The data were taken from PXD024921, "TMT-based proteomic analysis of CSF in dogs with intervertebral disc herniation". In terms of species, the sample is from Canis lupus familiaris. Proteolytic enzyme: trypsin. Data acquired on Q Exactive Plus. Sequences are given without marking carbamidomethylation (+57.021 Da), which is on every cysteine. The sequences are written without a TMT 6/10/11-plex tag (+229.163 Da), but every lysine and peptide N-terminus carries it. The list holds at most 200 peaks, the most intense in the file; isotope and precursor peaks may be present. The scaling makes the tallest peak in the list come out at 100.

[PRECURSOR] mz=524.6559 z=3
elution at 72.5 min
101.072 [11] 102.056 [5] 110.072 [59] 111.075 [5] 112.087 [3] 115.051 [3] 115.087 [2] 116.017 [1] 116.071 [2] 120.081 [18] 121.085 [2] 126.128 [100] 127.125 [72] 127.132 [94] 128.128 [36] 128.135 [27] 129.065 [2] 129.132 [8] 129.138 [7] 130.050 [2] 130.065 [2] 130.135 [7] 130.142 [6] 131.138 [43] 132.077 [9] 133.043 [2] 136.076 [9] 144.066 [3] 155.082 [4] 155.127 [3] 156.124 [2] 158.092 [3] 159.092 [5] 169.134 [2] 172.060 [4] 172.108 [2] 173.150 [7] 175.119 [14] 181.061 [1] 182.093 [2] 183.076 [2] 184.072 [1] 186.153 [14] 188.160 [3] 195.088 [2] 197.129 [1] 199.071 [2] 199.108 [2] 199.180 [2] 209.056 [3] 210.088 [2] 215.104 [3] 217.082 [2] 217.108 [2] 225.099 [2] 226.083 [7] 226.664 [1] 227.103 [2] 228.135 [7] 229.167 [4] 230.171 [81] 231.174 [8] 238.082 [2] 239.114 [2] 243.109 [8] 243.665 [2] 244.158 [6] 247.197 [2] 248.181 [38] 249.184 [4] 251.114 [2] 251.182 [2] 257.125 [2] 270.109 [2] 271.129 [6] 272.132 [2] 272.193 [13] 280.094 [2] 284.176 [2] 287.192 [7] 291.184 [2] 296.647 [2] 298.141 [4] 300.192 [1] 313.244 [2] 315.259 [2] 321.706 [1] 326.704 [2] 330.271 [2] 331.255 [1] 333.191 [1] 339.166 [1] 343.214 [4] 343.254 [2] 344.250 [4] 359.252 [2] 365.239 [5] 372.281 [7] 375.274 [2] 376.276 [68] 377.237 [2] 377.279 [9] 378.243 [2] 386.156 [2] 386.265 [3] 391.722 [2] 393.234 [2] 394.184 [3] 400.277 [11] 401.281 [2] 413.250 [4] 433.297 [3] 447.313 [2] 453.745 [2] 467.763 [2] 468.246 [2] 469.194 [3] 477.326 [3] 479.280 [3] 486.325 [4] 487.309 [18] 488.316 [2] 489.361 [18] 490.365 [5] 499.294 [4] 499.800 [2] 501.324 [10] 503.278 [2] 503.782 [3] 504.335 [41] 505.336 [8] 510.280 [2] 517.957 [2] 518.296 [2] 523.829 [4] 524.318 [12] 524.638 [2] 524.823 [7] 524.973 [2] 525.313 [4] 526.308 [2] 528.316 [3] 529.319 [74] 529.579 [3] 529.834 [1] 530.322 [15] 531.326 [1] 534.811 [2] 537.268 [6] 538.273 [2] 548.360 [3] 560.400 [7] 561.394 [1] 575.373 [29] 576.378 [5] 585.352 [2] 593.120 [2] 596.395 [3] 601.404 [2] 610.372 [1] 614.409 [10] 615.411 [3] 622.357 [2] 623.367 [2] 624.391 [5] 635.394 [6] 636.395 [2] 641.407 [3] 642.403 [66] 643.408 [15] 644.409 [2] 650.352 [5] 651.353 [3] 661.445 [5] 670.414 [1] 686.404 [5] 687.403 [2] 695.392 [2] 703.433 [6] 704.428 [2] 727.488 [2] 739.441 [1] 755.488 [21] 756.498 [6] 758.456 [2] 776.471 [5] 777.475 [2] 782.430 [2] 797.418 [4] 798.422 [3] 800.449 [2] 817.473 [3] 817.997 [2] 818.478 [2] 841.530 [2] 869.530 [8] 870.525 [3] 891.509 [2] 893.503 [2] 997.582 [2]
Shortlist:
1. GIEILNQAQK 99%
Modifications: only the fixed ones | Chemical formula: C64[13C]8H124N16[15N]2O20 | Intensity explained: 64% | Residues the ladder does not order: none
Annotation: 126.128: reporter ion, 127.132: reporter ion, 230.171: tag ion, 529.319: b3, 127.125: reporter ion, 376.276: y1, 642.403: b4, 131.138: reporter ion, 504.335: y2, 128.128: reporter ion, 575.373: y3, 128.135: reporter ion, 755.488: b5, 487.309: y2-NH3, 643.408: b4 isotope, 530.322: b3 isotope, 400.277: b2, 101.072: Imm-Q, 614.409: a4, 501.324: a3, 377.279: y1 isotope, 231.174: tag ion isotope, 505.336: y2 isotope, 243.109: int. NQ, 869.530: b6, 129.132: reporter ion, 372.281: a2, 130.135: reporter ion, 287.192: b1, 129.138: reporter ion, 228.135: int. LN, 130.142: reporter ion, 244.158: y2-NH3^2, 703.433: y4, 756.498: b5 isotope, 576.378: y3 isotope, 686.404: y4-NH3, 102.056: Imm-E, 624.391: b4-H2O, 486.325: y2-H2O, 817.473: y5, 615.411: a4 isotope, 401.281: b2 isotope, 997.582: b7, 800.449: y5-NH3, 727.488: a5, 818.478: y5 isotope, 644.409: b4 2nd isotope, 687.403: y4-NH3 isotope, 488.316: y2-NH3 isotope, 359.252: y1-NH3, 531.326: b3 2nd isotope